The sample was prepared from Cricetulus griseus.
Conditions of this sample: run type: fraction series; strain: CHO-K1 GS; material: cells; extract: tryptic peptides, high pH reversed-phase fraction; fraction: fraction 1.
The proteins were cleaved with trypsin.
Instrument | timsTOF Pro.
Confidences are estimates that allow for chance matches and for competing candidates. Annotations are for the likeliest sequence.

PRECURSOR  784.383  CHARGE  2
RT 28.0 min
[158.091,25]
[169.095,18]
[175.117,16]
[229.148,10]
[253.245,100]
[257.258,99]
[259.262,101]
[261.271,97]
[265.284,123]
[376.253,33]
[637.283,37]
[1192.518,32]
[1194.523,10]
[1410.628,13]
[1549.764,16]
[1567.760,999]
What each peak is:
1567.760  parent
637.283  y7
376.253  b1
1192.518  y14
158.091  y1-NH3
175.117  y1
Proposed peptide: [+304.2071]-APAGTGGDSSGGSSR [tentative, 60%]; something else [tentative, 40%]